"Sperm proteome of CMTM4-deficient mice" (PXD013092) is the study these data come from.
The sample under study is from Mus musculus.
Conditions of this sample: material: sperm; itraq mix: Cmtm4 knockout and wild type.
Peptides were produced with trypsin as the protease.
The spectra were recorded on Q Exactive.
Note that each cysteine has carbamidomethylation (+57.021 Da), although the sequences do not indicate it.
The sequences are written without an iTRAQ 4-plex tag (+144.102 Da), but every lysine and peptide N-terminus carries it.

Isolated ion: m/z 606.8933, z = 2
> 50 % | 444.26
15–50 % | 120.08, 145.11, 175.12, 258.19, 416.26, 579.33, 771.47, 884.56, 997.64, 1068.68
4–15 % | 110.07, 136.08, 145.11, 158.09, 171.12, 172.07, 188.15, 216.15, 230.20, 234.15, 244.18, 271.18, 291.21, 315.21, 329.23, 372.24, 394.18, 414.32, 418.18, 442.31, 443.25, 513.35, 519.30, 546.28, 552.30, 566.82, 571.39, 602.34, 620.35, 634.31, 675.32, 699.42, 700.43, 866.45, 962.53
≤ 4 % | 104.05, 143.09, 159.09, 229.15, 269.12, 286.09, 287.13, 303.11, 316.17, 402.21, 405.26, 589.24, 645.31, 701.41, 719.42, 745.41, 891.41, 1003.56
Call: ALLAEGIILR 99%
PTMs: only the fixed ones; Chemical formula: C53[13C]3H101N14[15N]O14; Monoisotopic mass: 1211.7723 Da; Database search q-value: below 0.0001; Source protein: Small ribosomal subunit protein mS23 (Mrps23, Q8VE22); Position in protein: 124-133; Taxon: Mus musculus; Order taken from the database: none
Matched peaks: tag ion at 145.11, y1-NH3 at 158.09, y1 at 175.12, a1 at 188.15, b1 at 216.15, y2-NH3 at 271.18, b2 at 329.23, a3 at 414.32, b3 at 442.31, b4 at 513.35, y5 at 571.39, b6 at 699.42, y6 at 700.43, y7 at 771.47, y8 at 884.56, y9 at 997.64